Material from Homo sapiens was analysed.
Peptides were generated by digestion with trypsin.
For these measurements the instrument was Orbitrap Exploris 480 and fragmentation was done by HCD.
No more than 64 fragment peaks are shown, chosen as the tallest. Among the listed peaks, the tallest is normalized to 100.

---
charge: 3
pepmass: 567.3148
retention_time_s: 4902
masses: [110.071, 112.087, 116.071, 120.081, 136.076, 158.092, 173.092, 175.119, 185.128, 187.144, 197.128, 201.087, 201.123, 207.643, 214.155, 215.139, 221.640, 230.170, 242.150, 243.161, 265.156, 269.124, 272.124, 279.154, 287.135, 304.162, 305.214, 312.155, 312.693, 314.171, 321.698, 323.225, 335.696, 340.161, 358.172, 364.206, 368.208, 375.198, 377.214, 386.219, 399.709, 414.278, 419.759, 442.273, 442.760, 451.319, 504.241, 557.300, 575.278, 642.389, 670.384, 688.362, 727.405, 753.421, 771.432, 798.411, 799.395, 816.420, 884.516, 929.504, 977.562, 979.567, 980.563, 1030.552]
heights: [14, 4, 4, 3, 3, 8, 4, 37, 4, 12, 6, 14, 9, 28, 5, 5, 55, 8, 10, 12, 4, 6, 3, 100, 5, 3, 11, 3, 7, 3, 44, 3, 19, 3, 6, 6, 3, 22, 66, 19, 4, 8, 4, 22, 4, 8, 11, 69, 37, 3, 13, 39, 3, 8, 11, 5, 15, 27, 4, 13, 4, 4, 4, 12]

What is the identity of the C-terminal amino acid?
Residue: arginine (R).

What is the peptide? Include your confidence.
[TMTpro]-HDITLQLAEAER
ID confidence: confident

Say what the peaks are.
175.119 y1+, 304.162 y2+, 375.198 y3+, 504.241 y4+, 575.278 y5+, 688.362 y6+, 816.420 y7+, 929.504 y8+, 1030.552 y9+, 442.273 b1+, 221.640 b1++, 557.300 b2+, 279.154 b2++, 670.384 b3+, 335.696 b3++, 771.432 b4+, 386.219 b4++, 884.516 b5+, 442.760 b5++, 158.092 y1-NH3+, 287.135 y2-NH3+, 358.172 y3-NH3+, 798.411 y7-H2O+, 799.395 y7-NH3+, 399.709 y7-H2O++, 753.421 b4-H2O+, 377.214 b4-H2O++, 414.278 a1+, 642.389 a3+, 173.092 int(AE-CO), 185.128 int(LA), 187.144 int(IT-CO), 197.128 int(IT-H2O), 201.087 int(AE), 214.155 int(LQ-CO), 215.139 int(IT), 242.150 int(LQ), 272.124 int(AEA), 314.171 int(LAE), 110.071 imm. H, 112.087 imm. R-NH3, 305.214 whole tag

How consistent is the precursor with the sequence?
With a calculated m/z of 567.3148, the error comes to 0.0 ppm.

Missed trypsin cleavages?
Missed cleavages: none.

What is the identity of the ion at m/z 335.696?
mz=335.696; ion=b3++; description=the first 3 residues (HDI), charge 2+